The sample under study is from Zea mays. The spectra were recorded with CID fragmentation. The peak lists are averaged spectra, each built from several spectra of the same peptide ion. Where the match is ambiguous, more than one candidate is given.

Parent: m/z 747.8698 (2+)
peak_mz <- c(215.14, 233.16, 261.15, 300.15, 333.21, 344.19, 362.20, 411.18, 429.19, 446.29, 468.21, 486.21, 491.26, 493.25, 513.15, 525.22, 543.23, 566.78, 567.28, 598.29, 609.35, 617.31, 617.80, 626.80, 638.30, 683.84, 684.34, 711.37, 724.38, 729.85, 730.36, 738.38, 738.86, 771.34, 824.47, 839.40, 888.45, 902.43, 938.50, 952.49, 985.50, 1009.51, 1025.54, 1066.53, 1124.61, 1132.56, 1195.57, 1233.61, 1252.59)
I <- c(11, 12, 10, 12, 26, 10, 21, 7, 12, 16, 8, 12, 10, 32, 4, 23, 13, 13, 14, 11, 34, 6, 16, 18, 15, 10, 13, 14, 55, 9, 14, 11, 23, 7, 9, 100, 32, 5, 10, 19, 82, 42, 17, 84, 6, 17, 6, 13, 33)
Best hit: ELGEGGIDN(+0.98)YLSVK (confident, 99%)
Mods: deamidation on N9; Molecular formula: C65H103N15O25; Calculated monoisotopic mass: 1493.7250 Da; Matched intensity: 60%
Annotation: 333.21 is y3, 446.29 is y4, 609.35 is y5, 724.38 is y6, 839.40 is y7, 952.49 is y8, 1009.51 is y9, 1066.53 is y10, 1195.57 is y11, 598.29 is y11++, 1252.59 is y12, 626.80 is y12++, 300.15 is b3, 429.19 is b4, 486.21 is b5, 543.23 is b6, 771.34 is b8, 617.80 is y12-H2O++, 411.18 is b4-H2O, 468.21 is b5-H2O, 525.22 is b6-H2O, 638.30 is b7-H2O, 215.14 is a2, 738.86 is prec-H2O++